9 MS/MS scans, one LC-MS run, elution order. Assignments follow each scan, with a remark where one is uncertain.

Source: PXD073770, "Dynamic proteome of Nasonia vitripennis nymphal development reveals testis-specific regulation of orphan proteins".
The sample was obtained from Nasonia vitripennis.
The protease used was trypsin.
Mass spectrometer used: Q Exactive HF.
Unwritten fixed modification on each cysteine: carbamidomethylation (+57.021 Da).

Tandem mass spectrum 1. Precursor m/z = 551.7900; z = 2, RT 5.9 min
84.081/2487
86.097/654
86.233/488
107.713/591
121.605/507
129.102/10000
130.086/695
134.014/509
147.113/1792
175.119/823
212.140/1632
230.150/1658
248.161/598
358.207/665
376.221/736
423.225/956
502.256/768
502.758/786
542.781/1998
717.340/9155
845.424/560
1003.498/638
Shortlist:
- VGTKPEDQTK - 0.98
Mods: none | Share of listed intensity explained: 87% | From protein: Cytochrome b-c1 complex subunit 7 (100113761, A0A7M7QTR4) | Precursor neutral mass: 1101.565 Da | Residues whose order the peaks leave open: G2-T3, P5-D7
Fragment annotation: immonium K-NH3 84.081 | a2 129.102 | y1-NH3 130.086 | y1 147.113 | a3 230.150 | y2 248.161 | y3-H2O 358.207 | y3 376.221 | y7²⁺ 423.225 | y9²⁺ 502.256 | y9²⁺ isotope 502.758 | p-H2O²⁺ 542.781 | y6 717.340 | y7 845.424 | y9 1003.498

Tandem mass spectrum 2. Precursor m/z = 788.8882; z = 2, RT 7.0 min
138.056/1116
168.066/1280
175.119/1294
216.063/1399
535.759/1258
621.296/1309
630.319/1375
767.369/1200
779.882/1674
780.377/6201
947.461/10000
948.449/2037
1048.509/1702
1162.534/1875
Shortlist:
- KGSAANTPTQSASSNR - 0.90
Mods: none | Share of listed intensity explained: 75% | Precursor neutral mass: 1575.762 Da | Residues whose order the peaks leave open: K1-A5, P8-Q10, S11-N15
Fragment annotation: y1 175.119 | y6 621.296 | b7 630.319 | p-H2O²⁺ 779.882 | p-NH3²⁺ 780.377 | y9 947.461 | y10 1048.509 | y11 1162.534

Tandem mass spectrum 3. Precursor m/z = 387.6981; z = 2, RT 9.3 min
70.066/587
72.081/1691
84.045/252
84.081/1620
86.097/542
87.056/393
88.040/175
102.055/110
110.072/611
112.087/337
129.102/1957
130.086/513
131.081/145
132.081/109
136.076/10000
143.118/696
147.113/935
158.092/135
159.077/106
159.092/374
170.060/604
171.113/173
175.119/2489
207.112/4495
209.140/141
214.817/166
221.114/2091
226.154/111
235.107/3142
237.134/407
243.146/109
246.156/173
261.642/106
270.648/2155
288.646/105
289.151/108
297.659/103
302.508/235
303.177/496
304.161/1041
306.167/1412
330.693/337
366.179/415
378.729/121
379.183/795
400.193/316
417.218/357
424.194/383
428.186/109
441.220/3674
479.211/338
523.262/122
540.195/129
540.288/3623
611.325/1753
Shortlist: no reliable match
Precursor neutral mass: 773.382 Da

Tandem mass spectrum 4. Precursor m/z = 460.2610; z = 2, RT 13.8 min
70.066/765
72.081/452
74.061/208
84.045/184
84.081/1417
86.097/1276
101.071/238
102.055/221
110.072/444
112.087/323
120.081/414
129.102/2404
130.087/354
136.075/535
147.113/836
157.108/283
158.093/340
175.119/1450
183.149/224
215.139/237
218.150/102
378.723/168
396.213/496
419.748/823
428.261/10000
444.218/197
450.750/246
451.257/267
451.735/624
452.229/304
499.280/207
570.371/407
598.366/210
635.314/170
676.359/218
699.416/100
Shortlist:
- KELARM[+15.9949]R - 0.65
- RLAASVM[+15.9949]R - 0.10
The fragments do not clearly separate these candidates.
Precursor neutral mass: 918.507 Da
Fragment annotation for the first candidate: immonium E-H2O 84.045 | immonium K-NH3 84.081 | immonium L/I 86.097 | immonium E 102.055 | immonium R-NH3 112.087 | y1-H2O 157.108 | y1-NH3 158.093 | y1 175.119 | y6²⁺ 396.213 | p-CH4SO²⁺ 428.261 | p-H2O²⁺ 451.257 | a5 570.371 | b5 598.366

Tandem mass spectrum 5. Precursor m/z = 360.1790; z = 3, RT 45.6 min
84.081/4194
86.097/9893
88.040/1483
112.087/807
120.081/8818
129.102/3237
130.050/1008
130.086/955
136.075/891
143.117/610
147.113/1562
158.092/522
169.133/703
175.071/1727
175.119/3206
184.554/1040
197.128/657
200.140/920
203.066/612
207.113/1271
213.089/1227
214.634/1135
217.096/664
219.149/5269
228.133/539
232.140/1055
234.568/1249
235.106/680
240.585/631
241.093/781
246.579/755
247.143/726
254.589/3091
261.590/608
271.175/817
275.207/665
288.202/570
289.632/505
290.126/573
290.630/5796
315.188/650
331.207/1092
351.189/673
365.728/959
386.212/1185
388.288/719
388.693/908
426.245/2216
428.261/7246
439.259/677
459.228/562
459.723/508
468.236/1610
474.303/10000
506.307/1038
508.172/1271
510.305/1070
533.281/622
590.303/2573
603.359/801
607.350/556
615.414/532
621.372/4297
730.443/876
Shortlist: not identified
Precursor neutral mass: 1077.515 Da

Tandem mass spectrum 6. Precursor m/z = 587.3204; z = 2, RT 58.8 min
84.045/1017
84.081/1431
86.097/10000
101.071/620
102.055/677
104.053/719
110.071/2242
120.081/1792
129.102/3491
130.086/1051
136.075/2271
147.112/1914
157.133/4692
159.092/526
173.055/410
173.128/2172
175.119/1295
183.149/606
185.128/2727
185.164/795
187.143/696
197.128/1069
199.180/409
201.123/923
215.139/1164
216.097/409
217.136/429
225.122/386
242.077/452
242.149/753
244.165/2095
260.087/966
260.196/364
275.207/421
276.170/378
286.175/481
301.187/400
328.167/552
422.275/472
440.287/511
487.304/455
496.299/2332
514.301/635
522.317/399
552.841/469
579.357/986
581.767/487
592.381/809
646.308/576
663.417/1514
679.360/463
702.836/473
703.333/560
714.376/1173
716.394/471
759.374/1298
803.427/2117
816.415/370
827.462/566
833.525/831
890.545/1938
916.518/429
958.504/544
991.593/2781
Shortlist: no peptide assigned
Precursor neutral mass: 1172.626 Da

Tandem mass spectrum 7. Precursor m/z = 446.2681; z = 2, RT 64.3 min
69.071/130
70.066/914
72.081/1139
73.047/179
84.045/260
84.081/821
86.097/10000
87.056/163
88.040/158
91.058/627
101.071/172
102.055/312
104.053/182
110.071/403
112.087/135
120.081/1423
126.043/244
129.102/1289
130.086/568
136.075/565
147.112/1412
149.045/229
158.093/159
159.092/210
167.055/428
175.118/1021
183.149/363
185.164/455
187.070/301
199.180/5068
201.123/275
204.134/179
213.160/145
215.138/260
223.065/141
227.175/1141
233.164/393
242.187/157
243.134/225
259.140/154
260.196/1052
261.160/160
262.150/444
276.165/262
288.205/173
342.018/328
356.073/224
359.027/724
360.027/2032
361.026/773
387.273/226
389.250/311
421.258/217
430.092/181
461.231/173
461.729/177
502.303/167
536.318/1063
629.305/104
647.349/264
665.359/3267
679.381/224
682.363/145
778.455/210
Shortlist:
- LIEFLTR - 0.95
Mods: none | Share of listed intensity explained: 57% | From protein: Protein Mo25 (100122951, A0A7M7HEY4) | Precursor neutral mass: 890.522 Da | Residues whose order the peaks leave open: none
Fragment annotation: immonium E-H2O 84.045 | immonium L/I 86.097 | immonium E 102.055 | immonium R-NH3 112.087 | immonium F 120.081 | y1-NH3 158.093 | y1 175.118 | a2 199.180 | internal LT 215.138 | b2 227.175 | internal FL-CO 233.164 | internal IE 243.134 | y2-NH3 259.140 | internal FL 261.160 | y2 276.165 | y3 389.250 | y4 536.318 | y5-H2O 647.349 | y5 665.359

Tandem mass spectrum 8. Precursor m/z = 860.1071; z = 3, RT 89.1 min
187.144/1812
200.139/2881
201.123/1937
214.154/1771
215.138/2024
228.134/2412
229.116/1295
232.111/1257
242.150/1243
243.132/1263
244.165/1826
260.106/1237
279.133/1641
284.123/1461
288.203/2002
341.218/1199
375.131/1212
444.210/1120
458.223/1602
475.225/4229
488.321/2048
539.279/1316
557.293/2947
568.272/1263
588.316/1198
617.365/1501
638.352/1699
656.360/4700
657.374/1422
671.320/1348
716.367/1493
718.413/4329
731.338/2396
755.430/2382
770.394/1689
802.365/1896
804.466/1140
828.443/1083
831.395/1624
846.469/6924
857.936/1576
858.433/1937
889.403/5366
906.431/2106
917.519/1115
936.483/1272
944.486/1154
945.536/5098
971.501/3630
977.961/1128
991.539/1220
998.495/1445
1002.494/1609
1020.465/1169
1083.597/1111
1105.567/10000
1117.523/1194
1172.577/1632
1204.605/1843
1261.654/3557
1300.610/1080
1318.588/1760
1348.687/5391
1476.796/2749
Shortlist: unassigned
Precursor neutral mass: 2577.299 Da

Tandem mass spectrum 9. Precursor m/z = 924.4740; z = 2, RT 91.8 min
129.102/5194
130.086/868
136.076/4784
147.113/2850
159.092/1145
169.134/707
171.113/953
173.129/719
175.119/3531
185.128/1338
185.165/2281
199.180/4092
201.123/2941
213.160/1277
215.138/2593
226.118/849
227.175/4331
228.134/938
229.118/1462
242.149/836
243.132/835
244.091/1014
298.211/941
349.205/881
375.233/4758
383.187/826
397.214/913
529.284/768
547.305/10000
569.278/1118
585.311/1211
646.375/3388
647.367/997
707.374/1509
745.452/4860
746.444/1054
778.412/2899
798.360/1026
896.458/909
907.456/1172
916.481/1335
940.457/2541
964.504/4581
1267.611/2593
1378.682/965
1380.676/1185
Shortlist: unknown
Precursor neutral mass: 1846.933 Da